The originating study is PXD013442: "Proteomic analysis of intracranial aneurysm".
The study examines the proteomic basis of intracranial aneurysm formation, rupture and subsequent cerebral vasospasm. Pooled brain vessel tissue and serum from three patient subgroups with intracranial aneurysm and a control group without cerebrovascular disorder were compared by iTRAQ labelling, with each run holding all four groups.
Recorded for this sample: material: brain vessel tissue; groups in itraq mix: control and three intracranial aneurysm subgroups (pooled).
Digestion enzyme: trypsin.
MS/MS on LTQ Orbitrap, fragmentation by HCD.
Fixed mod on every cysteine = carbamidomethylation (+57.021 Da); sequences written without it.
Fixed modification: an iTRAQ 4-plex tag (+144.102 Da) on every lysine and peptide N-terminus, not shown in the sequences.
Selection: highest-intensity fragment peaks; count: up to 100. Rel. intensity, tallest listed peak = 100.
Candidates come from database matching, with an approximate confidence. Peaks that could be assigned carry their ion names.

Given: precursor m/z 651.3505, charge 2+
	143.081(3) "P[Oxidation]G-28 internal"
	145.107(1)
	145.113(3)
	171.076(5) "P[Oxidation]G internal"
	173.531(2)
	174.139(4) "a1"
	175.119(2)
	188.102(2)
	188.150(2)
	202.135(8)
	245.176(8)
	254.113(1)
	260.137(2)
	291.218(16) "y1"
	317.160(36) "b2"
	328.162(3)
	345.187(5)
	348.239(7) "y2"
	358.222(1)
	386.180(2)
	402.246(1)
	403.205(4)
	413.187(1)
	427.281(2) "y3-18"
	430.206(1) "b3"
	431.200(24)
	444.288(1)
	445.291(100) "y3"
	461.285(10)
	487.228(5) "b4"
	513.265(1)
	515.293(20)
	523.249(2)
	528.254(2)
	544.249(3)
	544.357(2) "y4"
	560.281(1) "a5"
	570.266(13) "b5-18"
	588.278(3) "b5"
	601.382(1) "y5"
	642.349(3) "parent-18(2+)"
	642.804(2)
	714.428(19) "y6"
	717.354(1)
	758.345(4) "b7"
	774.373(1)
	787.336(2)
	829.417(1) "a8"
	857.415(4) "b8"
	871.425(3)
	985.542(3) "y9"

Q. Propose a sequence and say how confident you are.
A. GDP[Oxidation]GTP[Oxidation]GVPGK
How sure: 0.90

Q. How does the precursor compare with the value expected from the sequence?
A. Computed m/z 651.3506, giving -0.2 ppm error.

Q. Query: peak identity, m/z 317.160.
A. Ion: b2. m/z: 317.160. Corresponds to the first 2 residues (GD), charge 1+.